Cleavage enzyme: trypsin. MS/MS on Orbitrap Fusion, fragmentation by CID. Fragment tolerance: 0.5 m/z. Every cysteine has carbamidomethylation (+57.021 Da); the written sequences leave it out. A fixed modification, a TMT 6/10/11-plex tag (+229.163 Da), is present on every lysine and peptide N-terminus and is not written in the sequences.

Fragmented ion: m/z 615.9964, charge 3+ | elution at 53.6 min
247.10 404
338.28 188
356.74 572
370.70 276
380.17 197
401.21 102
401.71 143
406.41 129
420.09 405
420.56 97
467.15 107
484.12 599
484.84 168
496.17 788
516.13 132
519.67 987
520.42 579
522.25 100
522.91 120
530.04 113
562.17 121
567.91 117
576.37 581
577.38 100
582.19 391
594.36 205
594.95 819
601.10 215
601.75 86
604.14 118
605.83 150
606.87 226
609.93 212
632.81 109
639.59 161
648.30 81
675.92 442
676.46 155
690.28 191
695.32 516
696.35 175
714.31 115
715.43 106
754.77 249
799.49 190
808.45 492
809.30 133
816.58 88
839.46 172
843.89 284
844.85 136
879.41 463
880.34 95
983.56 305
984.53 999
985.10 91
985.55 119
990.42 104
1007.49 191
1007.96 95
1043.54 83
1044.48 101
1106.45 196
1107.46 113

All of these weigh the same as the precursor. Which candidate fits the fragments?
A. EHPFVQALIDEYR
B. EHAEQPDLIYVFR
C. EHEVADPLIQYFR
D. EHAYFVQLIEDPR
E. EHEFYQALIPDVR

A
Matched b and y fragment ions: 19 for A, 3 for B, 7 for C, 4 for D and 4 for E.

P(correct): 0.99
Explained peaks: y2 at 338.28 | b4++ at 370.70 | b5++ at 420.09 | y3 at 467.15 | b6++ at 484.12 | b2 at 496.17 | b7++ at 519.67 | b8++ at 576.37 | y4 at 582.19 | b9++ at 632.81 | y11++ at 675.92 | b10++ at 690.28 | y5 at 695.32 | y5 13C at 696.35 | b11++ at 754.77 | y6 at 808.45 | y6 13C at 809.30 | b5 at 839.46 | y7 at 879.41 | y7 13C at 880.34 | y8-NH3 at 990.42 | y8 at 1007.49 | y9 at 1106.45 | y9 13C at 1107.46